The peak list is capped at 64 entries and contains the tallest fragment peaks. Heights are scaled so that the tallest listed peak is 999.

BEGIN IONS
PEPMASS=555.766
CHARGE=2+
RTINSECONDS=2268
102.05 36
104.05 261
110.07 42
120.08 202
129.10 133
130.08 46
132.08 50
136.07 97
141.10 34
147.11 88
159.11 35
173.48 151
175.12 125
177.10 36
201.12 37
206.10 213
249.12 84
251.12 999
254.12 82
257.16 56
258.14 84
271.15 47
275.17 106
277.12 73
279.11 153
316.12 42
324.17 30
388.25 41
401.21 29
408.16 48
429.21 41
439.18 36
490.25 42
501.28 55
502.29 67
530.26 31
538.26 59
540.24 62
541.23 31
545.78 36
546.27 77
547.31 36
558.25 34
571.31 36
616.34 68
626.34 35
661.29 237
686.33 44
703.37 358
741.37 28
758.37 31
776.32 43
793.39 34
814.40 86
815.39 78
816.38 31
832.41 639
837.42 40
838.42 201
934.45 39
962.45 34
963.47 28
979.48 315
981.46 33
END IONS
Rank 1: MFESNNLQK (prob. 99%)
Formula: C47H75N13O16S
Calculated monoisotopic mass: 1109.5175 Da
Source protein: Glutathione S-transferase A-like protein (ROHU_008172, A0A498M8K9)
Species: Labeo rohita
Precursor neutral mass: 1109.517 Da
Residues the ladder does not order: none
Peak assignments:
| m/z | ion |
|---|---|
| 147.11 | y1 |
| 275.17 | y2 |
| 388.25 | y3 |
| 502.29 | y4 |
| 616.34 | y5 |
| 703.37 | y6 |
| 832.41 | y7 |
| 979.48 | y8 |
| 490.25 | y8++ |
| 279.11 | b2 |
| 408.16 | b3 |
| 129.10 | y1-H2O |
| 130.08 | y1-NH3 |
| 257.16 | y2-H2O |
| 258.14 | y2-NH3 |
| 814.40 | y7-H2O |
| 815.39 | y7-NH3 |
| 962.45 | y8-NH3 |
| 251.12 | a2 |
| 249.12 | int(FE-CO) |
| 277.12 | int(FE) |
| 316.12 | int(SNN) |
| 429.21 | int(SNNL) |
| 102.05 | imm(E) |
| 104.05 | imm(M) |
| 120.08 | imm(F) |

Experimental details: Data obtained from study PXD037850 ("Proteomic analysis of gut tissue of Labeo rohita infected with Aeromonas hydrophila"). The sample was prepared from Labeo rohita. Proteins were subjected to digestion with trypsin. Fragmentation was carried out by HCD, with Orbitrap Fusion as the instrument.